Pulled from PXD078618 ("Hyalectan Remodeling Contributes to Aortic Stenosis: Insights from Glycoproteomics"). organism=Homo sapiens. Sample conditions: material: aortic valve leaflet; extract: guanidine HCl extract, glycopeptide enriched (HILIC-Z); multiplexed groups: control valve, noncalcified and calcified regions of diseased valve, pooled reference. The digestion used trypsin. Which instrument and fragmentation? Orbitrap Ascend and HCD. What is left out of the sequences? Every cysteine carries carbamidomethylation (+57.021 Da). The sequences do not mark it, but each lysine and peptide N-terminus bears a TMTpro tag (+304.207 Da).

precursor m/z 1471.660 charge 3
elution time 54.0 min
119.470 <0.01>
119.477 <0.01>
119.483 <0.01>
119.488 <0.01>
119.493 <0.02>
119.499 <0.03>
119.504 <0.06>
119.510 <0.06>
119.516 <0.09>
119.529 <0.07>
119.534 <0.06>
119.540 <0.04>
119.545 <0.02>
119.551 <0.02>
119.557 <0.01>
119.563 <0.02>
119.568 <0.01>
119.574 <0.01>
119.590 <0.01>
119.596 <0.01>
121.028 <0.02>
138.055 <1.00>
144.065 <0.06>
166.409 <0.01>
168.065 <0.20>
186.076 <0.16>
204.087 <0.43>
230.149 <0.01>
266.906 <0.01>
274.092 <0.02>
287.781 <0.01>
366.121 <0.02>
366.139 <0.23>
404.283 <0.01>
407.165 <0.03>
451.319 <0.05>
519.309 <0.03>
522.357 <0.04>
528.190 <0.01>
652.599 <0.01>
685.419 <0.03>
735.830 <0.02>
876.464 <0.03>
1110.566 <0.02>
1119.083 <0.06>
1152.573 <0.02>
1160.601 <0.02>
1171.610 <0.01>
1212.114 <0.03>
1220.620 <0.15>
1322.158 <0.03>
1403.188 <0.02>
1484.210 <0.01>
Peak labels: {"138.055": "ox HexNAc fragment", "144.065": "ox HexNAc fragment", "168.065": "ox HexNAc-2H2O", "186.076": "ox HexNAc-H2O", "204.087": "ox HexNAc", "366.139": "ox HexHexNAc", "404.283": "b1+", "451.319": "y1+", "519.309": "b2+", "522.357": "y2+", "528.190": "ox Hex2HexNAc", "685.419": "y3+", "876.464": "b5+", "1119.083": "Y0++", "1152.573": "b7+", "1220.620": "Y1++", "1322.158": "Y2++", "1403.188": "Y3++", "1484.210": "Y4++"}
Call: VDLEDFENNTAYAK, glycosylated (about 2175 Da of glycan, composition uncertain), taking the precursor as the M+1 isotope peak, probability 90%
Neutral mass: 4411.958 Da